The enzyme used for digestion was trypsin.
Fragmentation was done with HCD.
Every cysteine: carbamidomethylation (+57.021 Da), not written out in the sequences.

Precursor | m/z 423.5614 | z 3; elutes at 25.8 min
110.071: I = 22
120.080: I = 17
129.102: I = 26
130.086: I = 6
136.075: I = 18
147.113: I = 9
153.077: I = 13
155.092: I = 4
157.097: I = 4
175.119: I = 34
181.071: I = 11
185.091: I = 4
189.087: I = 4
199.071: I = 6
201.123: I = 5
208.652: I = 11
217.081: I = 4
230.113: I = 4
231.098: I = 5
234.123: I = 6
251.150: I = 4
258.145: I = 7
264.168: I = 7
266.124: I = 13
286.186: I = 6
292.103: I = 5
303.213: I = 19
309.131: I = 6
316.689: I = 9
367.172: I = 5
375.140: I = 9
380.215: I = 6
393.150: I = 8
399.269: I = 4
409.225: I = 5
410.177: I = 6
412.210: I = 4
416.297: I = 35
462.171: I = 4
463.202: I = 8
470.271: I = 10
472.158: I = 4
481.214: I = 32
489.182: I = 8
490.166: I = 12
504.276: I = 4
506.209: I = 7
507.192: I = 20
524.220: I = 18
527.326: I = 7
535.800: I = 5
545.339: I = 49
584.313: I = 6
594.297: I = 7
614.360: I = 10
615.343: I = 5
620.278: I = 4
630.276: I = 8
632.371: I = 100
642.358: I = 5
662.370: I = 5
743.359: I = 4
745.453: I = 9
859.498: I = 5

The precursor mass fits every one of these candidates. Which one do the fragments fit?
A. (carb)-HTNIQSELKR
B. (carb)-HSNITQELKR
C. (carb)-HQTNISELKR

Chosen: C ((carb)-HQTNISELKR). Looking at matched b and y ions, we get 8 for A, 6 for B and 13 for C.

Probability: 99%
Peaks accounted for: 632.371: y5 | 545.339: y4 | 416.297: y3 | 175.119: y1 | 110.071: imm(H) | 507.192: b4-NH3 | 303.213: y2 | 524.220: b4 | 153.077: a1 | 181.071: b1 | 208.652: y3++ | 614.360: y5-H2O | 316.689: y5++ | 745.453: y6 | 393.150: b3-NH3 | 527.326: y4-H2O | 264.168: y4-H2O++ | 506.209: b4-H2O | 286.186: y2-NH3 | 309.131: b2 | 199.071: SE-H2O internal | 410.177: b3 | 201.123: IS internal | 535.800: y9-H2O++ | 859.498: y7 | 615.343: y5-NH3 | 292.103: b2-NH3 | 189.087: SE-CO internal | 217.081: SE internal | 620.278: b5-NH3 | 399.269: y3-NH3 | 230.113: QT internal